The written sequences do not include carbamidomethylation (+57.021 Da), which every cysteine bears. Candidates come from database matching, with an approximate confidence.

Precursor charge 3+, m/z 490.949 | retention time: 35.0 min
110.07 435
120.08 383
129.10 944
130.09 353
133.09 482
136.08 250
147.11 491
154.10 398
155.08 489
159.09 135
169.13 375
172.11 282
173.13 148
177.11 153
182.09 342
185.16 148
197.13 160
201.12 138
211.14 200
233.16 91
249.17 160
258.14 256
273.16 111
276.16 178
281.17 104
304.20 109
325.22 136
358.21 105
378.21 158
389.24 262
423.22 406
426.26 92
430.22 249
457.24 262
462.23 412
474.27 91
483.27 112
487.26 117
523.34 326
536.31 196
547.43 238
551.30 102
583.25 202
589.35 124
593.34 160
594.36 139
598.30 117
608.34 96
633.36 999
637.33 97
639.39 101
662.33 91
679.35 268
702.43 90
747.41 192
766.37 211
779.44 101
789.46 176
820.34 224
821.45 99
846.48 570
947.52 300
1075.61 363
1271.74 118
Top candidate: QAPVKTVNPLFEK
Confidence: high
Modified residues: none
Formula: C68H111N17O19
Monoisotopic mass: 1469.8242 Da
Explained intensity: 48%
Bond coverage: 10 of 12
Measured neutral mass: 1469.825 Da
Order not fixed by the main ion series: Q1-A2, P3-V4
Matched peaks:
- y5, 633.36
- y1-18, 129.10
- y7, 846.48
- y1, 147.11
- y3, 423.22
- imm F, 120.08
- y9, 1075.61
- y1-17, 130.09
- b2-18, 182.09
- y8, 947.52
- a2, 172.11
- y2-18, 258.14
- y4, 536.31
- y6, 747.41
- y2, 276.16
- b4-18, 378.21
- int PVK, 325.22
- b11-18^2+, 589.35
- y11, 1271.74
- int PLFE, 487.26
- int PLF, 358.21
- int PVKTVN, 639.39
- b8-17, 821.45
- b6-17, 608.34
- y8^2+, 474.27

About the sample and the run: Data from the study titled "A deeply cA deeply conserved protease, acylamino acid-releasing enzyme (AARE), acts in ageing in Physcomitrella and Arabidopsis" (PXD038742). Protonema extracts; anti-GFP (GFP-Trap) immunoprecipitation of Citrine-tagged AARE; SDS-PAGE band excision or on-bead trypsin digestion, C18 StageTips; nanoLC-MS/MS on Orbitrap Q Exactive Plus; Mascot and MaxQuant label-free quantification. Recorded for this sample: organism: Physcomitrella patens. Digestion enzyme: trypsin.